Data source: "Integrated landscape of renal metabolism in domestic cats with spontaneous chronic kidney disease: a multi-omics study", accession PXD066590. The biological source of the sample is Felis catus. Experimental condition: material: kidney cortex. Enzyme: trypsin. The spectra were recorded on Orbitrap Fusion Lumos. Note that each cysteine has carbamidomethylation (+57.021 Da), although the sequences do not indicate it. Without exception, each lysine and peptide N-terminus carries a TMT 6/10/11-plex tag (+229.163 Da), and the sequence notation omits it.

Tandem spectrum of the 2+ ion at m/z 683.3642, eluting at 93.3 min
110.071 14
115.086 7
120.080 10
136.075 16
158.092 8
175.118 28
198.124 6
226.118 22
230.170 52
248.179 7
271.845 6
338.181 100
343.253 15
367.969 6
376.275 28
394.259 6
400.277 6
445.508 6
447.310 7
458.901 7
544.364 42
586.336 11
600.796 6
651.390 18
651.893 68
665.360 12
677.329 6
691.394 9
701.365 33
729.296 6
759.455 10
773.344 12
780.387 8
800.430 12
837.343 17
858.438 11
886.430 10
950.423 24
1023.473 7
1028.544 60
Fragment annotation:
mz,ion
175.118,y1 +R
338.181,y2 +Y
665.360,y5 +VID
780.387,y6 +D
1023.473,y9 +GAD
343.253,b1 +L
400.277,b2 +G
586.336,b4 +AD
701.365,b5 +D
800.430,b6 +V
1028.544,b8 +ID
158.092,y1-17
136.075,immonium Y
230.170,intact tag
Proposed sequence: LGADDVIDYR
Assignment confidence: very high, 99%
Molecular formula: C57[13C]4H97N14[15N]O20
Monoisotopic mass: 1364.7139 Da
Error: -0.0 ppm
Explained intensity: 50%
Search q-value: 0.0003
Organism: Felis catus
Neutral mass: 1364.714 Da